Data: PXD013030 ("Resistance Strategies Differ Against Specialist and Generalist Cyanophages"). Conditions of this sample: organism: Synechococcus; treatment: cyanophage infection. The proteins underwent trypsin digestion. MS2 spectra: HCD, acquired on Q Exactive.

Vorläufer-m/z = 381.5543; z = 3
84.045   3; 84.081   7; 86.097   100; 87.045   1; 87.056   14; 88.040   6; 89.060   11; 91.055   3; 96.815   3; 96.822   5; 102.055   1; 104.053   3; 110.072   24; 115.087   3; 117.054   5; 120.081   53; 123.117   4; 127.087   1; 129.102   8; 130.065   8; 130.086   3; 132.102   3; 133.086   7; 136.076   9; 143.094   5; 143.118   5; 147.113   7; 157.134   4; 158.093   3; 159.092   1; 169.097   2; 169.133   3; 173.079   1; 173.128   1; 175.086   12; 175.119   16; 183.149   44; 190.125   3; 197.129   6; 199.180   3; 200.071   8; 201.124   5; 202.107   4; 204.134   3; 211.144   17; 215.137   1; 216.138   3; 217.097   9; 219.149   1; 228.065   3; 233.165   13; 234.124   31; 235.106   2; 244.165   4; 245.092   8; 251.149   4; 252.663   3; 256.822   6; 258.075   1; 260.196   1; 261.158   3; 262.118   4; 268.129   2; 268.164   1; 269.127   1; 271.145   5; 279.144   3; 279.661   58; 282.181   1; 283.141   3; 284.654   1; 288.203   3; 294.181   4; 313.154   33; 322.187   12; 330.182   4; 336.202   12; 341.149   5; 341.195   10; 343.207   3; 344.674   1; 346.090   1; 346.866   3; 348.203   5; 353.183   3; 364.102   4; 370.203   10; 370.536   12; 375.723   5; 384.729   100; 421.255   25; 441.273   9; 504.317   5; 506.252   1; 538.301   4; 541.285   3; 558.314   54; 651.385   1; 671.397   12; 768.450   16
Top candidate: NFIPIHVFR (99%)
Explained intensity: 67% | Backbone bonds with an ion: 7 of 8 | Observed mass: 1141.641 Da | Cleavage: one end was not made by the enzyme | Residues whose order the peaks leave open: N1-F2
Fragment matches: 86.097 imm(L/I), 87.056 a1, 110.072 imm(H), 120.081 imm(F), 158.093 y1-NH3, 175.119 y1, 183.149 int IP-CO, 211.144 int IP, 233.165 int FI-CO, 234.124 a2, 245.092 b2-NH3, 251.149 int IH, 256.822 y6^3, 261.158 int FI, 262.118 b2, 271.145 y4-NH3^2, 279.661 y4^2, 322.187 y2, 336.202 y5^2, 348.203 int PIH, 384.729 y6^2, 421.255 y3, 441.273 y7^2, 541.285 y4-NH3, 558.314 y4, 671.397 y5, 768.450 y6